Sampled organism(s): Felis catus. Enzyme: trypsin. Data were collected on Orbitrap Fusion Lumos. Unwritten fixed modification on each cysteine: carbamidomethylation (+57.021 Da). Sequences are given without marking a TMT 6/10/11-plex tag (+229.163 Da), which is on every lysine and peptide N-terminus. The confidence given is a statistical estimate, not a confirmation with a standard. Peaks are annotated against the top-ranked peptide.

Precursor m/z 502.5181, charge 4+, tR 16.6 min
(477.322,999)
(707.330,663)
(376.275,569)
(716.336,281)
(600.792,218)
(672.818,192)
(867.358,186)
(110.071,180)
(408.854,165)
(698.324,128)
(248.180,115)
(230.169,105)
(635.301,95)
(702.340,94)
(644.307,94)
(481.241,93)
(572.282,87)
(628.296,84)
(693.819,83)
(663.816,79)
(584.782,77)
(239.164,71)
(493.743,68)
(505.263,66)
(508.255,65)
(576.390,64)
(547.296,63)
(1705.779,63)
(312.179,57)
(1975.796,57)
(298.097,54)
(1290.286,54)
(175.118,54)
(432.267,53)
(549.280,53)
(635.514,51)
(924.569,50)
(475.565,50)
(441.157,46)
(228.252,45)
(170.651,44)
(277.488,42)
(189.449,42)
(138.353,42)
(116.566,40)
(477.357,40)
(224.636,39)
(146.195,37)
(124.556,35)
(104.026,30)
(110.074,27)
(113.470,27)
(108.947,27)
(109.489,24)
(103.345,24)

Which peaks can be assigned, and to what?
376.275 -> y1, 477.322 -> y2, 239.164 -> y2(2+), 576.390 -> y3, 508.255 -> b8(2+), 572.282 -> b9(2+), 600.792 -> b10(2+), 644.307 -> b11(2+), 672.818 -> b12(2+), 716.336 -> b13(2+), 635.301 -> b11-H2O(2+), 663.816 -> b12-H2O(2+), 707.330 -> b13-H2O(2+), 110.071 -> Imm-H, 230.169 -> cleaved tag

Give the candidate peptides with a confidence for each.
ASSHSSQTQGSGSVTK
Probability correct: 0.99

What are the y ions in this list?
y1, y2 and y3.

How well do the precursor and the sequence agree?
Calculated m/z 502.5181 implies an error of -0.1 ppm.

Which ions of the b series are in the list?
b8, b9, b10, b11, b12 and b13.